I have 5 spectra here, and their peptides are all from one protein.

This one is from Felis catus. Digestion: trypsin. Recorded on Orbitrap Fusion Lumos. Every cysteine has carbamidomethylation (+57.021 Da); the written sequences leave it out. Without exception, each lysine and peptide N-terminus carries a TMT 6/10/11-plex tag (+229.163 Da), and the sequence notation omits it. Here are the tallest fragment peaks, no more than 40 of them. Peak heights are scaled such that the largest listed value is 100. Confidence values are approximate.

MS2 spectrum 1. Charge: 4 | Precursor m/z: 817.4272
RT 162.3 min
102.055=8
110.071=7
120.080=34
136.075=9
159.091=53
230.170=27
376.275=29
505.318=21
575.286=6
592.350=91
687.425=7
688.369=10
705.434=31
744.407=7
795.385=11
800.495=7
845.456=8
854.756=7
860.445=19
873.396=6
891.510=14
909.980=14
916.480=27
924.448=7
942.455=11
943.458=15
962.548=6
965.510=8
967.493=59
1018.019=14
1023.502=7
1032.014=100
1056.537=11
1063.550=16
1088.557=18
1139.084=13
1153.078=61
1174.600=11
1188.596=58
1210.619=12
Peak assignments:
| m/z | ion |
|---|---|
| 376.275 | y1 |
| 505.318 | y2 |
| 592.350 | y3 |
| 705.434 | y4 |
| 891.510 | y5 |
| 962.548 | y6 |
| 744.407 | b5 |
| 845.456 | b6 |
| 860.445 | b13++ |
| 909.980 | b14++ |
| 967.493 | b15++ |
| 1032.014 | b16++ |
| 1088.557 | b17++ |
| 1153.078 | b18++ |
| 1188.596 | b19++ |
| 687.425 | y4-H2O |
| 1018.019 | y15-H2O++ |
| 1023.502 | b16-NH3++ |
| 102.055 | imm(E) |
| 120.080 | imm(F) |
| 159.091 | imm(W) |
| 230.170 | whole tag |
Candidates, best first:
- LGESQTLQQFSRDVDEIEAWISEK (99%)

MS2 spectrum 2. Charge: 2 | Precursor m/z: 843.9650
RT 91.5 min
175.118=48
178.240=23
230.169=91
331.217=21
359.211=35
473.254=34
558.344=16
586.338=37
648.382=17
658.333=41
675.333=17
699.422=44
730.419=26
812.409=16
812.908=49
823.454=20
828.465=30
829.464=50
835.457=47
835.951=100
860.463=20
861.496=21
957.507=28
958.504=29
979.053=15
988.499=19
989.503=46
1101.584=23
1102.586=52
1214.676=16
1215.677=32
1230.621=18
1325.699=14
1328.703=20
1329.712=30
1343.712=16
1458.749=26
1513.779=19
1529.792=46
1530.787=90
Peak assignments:
| m/z | ion |
|---|---|
| 175.118 | y1 |
| 730.419 | y7 |
| 988.499 | y9 |
| 1101.584 | y10 |
| 1214.676 | y11 |
| 1328.703 | y12 |
| 359.211 | b1 |
| 473.254 | b2 |
| 586.338 | b3 |
| 699.422 | b4 |
| 828.465 | b5 |
| 957.507 | b6 |
| 331.217 | a1 |
| 558.344 | a3 |
| 835.457 | parent-NH3++ |
| 230.169 | whole tag |
| 958.504 | b6 iso1 |
| 1329.712 | y12 iso1 |
Candidates, best first:
- ENLLEEQGSIAVR (99%)

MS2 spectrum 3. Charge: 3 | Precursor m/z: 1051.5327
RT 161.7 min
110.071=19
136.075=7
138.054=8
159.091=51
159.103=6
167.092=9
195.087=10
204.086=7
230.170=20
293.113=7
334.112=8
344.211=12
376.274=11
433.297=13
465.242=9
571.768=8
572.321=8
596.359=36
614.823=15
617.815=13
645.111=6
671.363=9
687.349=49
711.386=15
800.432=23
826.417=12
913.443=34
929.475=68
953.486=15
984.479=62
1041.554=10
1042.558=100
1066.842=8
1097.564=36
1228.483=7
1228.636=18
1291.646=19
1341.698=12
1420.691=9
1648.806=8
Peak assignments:
| m/z | ion |
|---|---|
| 376.274 | y1 |
| 433.297 | y2 |
| 596.359 | y3 |
| 711.386 | y4 |
| 826.417 | y5 |
| 913.443 | y6 |
| 984.479 | y7 |
| 1097.564 | y8 |
| 617.815 | y9++ |
| 1291.646 | y10 |
| 1420.691 | y11 |
| 1648.806 | y13 |
| 344.211 | b1 |
| 572.321 | b3 |
| 687.349 | b4 |
| 800.432 | b5 |
| 929.475 | b6 |
| 1042.558 | b7 |
| 1228.636 | b8 |
| 167.092 | int. GH-CO |
| 195.087 | int. GH |
| 293.113 | int. YE |
| 110.071 | imm(H) |
| 136.075 | imm(Y) |
| 159.091 | imm(W) |
| 230.170 | whole tag |
Candidates, best first:
- NVEDIELWLYEVEGHLASDDYGK (99%)

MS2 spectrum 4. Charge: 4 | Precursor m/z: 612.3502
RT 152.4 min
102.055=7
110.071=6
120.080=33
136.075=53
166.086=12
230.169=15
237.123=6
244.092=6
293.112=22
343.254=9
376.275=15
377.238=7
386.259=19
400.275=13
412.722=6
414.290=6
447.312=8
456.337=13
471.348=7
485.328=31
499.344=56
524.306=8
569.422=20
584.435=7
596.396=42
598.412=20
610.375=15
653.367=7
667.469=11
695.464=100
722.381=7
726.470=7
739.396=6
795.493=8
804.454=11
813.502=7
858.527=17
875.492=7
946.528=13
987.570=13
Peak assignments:
| m/z | ion |
|---|---|
| 376.275 | y1 |
| 447.312 | y2 |
| 610.375 | y3 |
| 804.454 | y5 |
| 875.492 | y6 |
| 946.528 | y7 |
| 343.254 | b1 |
| 414.290 | b2 |
| 485.328 | b3 |
| 598.412 | b4 |
| 726.470 | b5 |
| 813.502 | b6 |
| 795.493 | b6-H2O |
| 110.071 | imm(H) |
| 120.080 | imm(F) |
| 136.075 | imm(Y) |
| 230.169 | whole tag |
Candidates, best first:
- IAALQSFADQLIAAGHYAK (99%)

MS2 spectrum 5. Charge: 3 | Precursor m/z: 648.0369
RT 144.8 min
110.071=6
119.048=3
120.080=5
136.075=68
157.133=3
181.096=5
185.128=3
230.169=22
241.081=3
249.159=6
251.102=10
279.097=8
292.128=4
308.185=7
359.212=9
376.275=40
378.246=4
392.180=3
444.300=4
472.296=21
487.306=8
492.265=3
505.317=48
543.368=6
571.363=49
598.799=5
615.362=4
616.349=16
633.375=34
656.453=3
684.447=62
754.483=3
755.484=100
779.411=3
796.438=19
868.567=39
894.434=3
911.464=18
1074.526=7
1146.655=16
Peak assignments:
| m/z | ion |
|---|---|
| 376.275 | y1 |
| 505.317 | y2 |
| 633.375 | y3 |
| 796.438 | y4 |
| 911.464 | y5 |
| 1074.526 | y6 |
| 359.212 | b1 |
| 472.296 | b2 |
| 571.363 | b3 |
| 684.447 | b4 |
| 755.484 | b5 |
| 868.567 | b6 |
| 1146.655 | b8 |
| 487.306 | y2-H2O |
| 615.362 | y3-H2O |
| 616.349 | y3-NH3 |
| 308.185 | y3-H2O++ |
| 779.411 | y4-NH3 |
| 894.434 | y5-NH3 |
| 444.300 | a2 |
| 543.368 | a3 |
| 656.453 | a4 |
| 157.133 | int. LA-CO |
| 185.128 | int. LA |
| 251.102 | int. YD-CO |
| 279.097 | int. YD |
| 292.128 | int. YQ |
| 392.180 | int. LYD |
| 136.075 | imm(Y) |
| 230.169 | whole tag |
Candidates, best first:
- ELVLALYDYQEK (99%)

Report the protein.
Spectrin alpha, non-erythrocytic 1 (SPTAN1, A0ABI8AFI9).